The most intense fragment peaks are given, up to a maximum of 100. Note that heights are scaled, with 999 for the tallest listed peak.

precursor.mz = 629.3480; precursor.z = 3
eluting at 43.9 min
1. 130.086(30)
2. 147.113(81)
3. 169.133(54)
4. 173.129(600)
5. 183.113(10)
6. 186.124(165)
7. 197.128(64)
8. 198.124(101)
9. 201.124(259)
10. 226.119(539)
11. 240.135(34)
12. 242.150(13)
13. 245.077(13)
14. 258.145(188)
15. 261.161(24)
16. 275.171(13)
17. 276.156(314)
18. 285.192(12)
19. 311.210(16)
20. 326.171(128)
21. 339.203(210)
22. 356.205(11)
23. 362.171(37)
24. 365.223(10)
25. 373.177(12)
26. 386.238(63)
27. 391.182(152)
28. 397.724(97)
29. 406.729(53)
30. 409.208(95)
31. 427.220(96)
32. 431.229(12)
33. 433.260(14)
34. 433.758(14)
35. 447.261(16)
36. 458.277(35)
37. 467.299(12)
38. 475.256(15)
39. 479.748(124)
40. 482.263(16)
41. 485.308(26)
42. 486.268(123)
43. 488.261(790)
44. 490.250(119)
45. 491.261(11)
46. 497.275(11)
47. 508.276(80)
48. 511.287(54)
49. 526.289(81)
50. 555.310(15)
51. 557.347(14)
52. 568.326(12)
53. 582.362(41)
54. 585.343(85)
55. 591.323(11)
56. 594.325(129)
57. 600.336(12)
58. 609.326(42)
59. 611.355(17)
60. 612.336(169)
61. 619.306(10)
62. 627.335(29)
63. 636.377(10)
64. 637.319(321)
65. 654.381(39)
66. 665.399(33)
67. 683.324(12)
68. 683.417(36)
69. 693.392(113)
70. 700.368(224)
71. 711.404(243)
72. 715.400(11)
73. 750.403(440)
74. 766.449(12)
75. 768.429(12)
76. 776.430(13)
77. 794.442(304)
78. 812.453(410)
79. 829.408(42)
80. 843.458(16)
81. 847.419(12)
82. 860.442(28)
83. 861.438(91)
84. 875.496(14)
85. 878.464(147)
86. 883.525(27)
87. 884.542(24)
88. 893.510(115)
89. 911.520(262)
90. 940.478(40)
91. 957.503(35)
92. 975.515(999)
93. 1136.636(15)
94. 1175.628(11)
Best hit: TVGKPVETVPQIFVDEK
Certainty: high
Modified residues: none; Calculated monoisotopic mass: 1885.0197 Da; Precursor mass error: +1.3 ppm; Matched intensity: 88%; Organism: Photorhabdus laumondii; Neutral mass: 1885.022 Da; Order not fixed by the main ion series: T1-V2
Peak annotations:
y1-NH3: 130.09
y1: 147.11
int(PV-CO): 169.13
a2: 173.13
b2-H2O: 183.11
int(GK): 186.12
int(PV): 197.13
int(PQ-CO): 198.12
b2: 201.12
int(PQ): 226.12
b3-H2O: 240.14
b5²⁺: 242.15
int(DE): 245.08
b3: 258.15
int(IF): 261.16
y2: 276.16
int(VGK): 285.19
int(PVE): 326.17
int(PQI): 339.20
b7²⁺: 356.21
int(FVD): 362.17
y3-H2O: 373.18
b4: 386.24
y3: 391.18
b8-H2O²⁺: 397.72
b8²⁺: 406.73
int(PVET): 427.22
b9-H2O²⁺: 447.26
int(IFVD): 475.26
y8-NH3²⁺: 479.75
int(PQIF): 486.27
y8²⁺: 488.26
y4: 490.25
y4+i: 491.26
int(PVETV): 526.29
b6: 582.36
int(PQIFV): 585.34
y5-H2O: 619.31
y5: 637.32
a7: 683.42
b7-H2O: 693.39
int(PQIFVD): 700.37
b7: 711.40
y6: 750.40
b8-H2O: 794.44
b8: 812.45
y15²⁺: 843.46
y7-NH3: 861.44
y7: 878.46
a9: 883.53
a9+i: 884.54
b9-H2O: 893.51
b9: 911.52
y8-H2O: 957.50
y8: 975.52
b11: 1136.64
y10: 1175.63

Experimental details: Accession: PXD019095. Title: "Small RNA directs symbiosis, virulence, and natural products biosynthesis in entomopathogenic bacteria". Taxon: Photorhabdus laumondii. Protease used: trypsin. Acquisition was done on Q Exactive.